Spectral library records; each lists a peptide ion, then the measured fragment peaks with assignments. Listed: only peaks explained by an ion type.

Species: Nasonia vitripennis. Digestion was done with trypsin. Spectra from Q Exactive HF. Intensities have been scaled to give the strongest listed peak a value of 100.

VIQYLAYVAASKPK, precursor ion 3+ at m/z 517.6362
129.102	29	y1-H2O
136.075	100	Y immonium
185.164	94	a2
213.159	24	b2
242.149	12	internal VAA
244.165	31	y2
301.187	5	y6 2+
341.218	11	b3
348.190	11	internal YLA
372.260	10	y3
405.212	23	internal IQY
447.259	4	internal LAYV
459.292	17	y4
476.248	8	internal QYLA
530.328	32	y5
601.365	79	y6
660.868	22	y12-H2O 2+
669.876	4	y12 2+
688.407	15	b6
700.434	34	y7
851.467	7	b7
863.501	27	y8
934.534	29	y9
1047.614	16	y10
Match probability: 0.99

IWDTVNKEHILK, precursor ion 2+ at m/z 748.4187
110.071	34	H immonium
129.102	100	y1-H2O
130.086	26	y1-NH3
147.112	54	y1
159.092	19	W immonium
260.196	38	y2
272.175	50	a2
300.170	35	b2
415.199	22	b3
510.342	17	y4
516.243	14	b4
562.280	28	b9 2+
598.838	23	y10 2+
618.825	17	b10 2+
639.383	8	y5
691.875	40	y11 2+
739.908	9	precursor-NH3 2+
881.528	31	y7
1081.637	17	y9
1123.568	23	b9
1196.658	66	y10
Match probability: 0.99